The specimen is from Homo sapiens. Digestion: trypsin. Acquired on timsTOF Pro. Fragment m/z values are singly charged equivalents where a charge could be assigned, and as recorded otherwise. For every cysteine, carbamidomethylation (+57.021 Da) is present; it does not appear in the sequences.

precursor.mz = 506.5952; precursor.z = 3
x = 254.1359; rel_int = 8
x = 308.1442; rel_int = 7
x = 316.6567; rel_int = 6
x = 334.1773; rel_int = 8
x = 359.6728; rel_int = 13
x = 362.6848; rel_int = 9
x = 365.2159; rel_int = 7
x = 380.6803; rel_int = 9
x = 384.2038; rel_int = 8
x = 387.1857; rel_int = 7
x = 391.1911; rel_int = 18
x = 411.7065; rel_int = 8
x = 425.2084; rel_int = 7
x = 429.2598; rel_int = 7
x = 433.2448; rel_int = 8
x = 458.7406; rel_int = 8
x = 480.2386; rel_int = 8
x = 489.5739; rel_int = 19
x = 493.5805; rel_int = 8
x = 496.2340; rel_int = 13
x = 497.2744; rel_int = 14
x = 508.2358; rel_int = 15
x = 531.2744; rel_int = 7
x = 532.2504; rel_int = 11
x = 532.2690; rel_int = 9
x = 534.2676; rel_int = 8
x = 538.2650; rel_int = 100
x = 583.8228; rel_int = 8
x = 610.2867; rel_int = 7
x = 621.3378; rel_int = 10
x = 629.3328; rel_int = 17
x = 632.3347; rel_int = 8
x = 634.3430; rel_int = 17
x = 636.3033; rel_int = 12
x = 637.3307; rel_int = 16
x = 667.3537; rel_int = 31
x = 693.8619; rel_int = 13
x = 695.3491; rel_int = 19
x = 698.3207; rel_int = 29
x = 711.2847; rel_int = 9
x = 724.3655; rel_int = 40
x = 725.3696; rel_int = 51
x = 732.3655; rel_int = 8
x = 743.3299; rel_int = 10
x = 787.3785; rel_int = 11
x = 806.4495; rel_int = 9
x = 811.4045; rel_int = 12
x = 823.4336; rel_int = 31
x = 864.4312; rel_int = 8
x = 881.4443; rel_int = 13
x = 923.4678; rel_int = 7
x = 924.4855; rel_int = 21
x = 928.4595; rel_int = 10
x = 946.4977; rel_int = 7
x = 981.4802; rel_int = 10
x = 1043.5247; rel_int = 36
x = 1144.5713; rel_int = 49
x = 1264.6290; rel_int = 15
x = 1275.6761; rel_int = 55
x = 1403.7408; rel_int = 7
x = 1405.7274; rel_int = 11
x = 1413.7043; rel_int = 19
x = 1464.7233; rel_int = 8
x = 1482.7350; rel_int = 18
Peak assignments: y3 +SER at 391.1911, y4 +F at 538.2650, y5 +V at 637.3307, y6 +S at 724.3655, y6²⁺ at 362.6848, y7 +V at 823.4336, y8 +T at 924.4855, y9²⁺ +H at 531.2744, y11 +IT at 1275.6761, y12 +Q at 1403.7408, b6 at 695.3491, b8 +VS at 881.4443, y9-H2O at 1043.5247, y10-H2O at 1144.5713, y11-H2O²⁺ at 629.3328, y12-NH3²⁺ at 693.8619, b8-NH3 at 864.4312, a6 at 667.3537, SVF internal at 334.1773, VSVF internal at 433.2448
Best candidate: NQITHTVSVFSER (99%)
Modified residues: none
Calculated mass: 1516.7634 Da
Matched intensity: 50%
Bonds covered: 9 of 12
Protein's organism: Homo sapiens
Precursor neutral mass: 1516.764 Da
Stretches of unproven order: I3-T4, S11-R13